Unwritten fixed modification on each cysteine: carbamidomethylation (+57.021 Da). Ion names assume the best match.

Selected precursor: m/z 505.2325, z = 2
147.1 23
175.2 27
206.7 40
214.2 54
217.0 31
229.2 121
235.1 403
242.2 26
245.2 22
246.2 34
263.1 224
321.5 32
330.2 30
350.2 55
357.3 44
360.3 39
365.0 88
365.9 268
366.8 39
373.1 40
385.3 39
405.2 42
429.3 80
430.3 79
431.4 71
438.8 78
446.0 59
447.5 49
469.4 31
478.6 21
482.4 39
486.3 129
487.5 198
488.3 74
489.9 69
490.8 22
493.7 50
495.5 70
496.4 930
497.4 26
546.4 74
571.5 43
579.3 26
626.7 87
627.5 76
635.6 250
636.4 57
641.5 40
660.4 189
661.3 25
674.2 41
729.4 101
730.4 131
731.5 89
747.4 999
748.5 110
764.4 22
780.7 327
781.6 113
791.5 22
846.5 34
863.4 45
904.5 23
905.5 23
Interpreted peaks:
y2-17 229.2
a2 235.1
b2-18 245.2
b2 263.1
b3 350.2
y3 360.3
precursor-18^2+ 496.4
y5 546.4
b5 579.3
y6 660.4
y6 isotope 661.3
y7-18 729.4
y7-17 730.4
y7 747.4
y7 isotope 748.5
b7 764.4
b8-17 846.5
b8 863.4
Best hit: DFSNDANVK
Estimated probability: 99%
Other contenders: n/a
Modifications: none
Chemical formula: C42H64N12O17
Calculated mass: 1008.4512 Da
Error: -0.8 ppm
Matched intensity: 53%
Cleavages seen: 7 of 8
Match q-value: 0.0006
Protein's organism: Bacillus subtilis
Peptide ends: one end was not made by the enzyme
Residues whose order the peaks leave open: D1-F2

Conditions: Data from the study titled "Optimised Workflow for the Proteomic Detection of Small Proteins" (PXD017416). Species: Bacillus subtilis subsp. subtilis str. 168. Recorded for this sample: strain: 168 trp+; material: cells (intracellular proteins); extract: Lys-C digest; method: LTQ Orbitrap Elite, CID. Fragmentation = CID. Fragment masses are of low resolution, good to about 0.5 m/z.